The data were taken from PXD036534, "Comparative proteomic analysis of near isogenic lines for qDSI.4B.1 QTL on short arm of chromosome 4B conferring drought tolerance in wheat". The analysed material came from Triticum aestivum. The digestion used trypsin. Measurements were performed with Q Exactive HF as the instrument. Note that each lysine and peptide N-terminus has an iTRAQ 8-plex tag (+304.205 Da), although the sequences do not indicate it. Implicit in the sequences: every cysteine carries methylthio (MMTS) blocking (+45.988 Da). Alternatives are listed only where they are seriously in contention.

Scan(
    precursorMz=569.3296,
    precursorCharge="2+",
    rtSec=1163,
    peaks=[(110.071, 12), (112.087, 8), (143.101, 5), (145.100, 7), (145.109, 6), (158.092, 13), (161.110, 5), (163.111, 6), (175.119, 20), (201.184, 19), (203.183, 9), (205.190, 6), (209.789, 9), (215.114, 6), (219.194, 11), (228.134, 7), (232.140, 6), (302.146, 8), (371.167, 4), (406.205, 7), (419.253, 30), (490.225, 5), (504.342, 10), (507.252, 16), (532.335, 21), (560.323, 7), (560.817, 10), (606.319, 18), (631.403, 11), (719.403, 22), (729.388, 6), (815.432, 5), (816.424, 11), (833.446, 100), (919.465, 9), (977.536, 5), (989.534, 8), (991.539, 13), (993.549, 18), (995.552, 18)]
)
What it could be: {"NLVTSSGR": 0.99}
Modifications: only the fixed ones | Formula: C40[13C]7H84N15[15N]O16 | Precursor error: -0.9 ppm | Bonds covered: 6 of 7 | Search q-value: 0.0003 | Precursor neutral mass: 1136.645 Da
Ions assigned: y1 +R at 175.119; y2 +G at 232.140; y4 +SS at 406.205; y5 +T at 507.252; y6 +V at 606.319; y7 +L at 719.403; b1 +N at 419.253; b2 +L at 532.335; b3 +V at 631.403; y1-NH3 at 158.092; y2-NH3 at 215.114; y3-NH3 at 302.146; y5-NH3 at 490.225; a2 at 504.342; parent-H2O^2 at 560.323; parent-NH3^2 at 560.817; Imm-R-NH3 at 112.087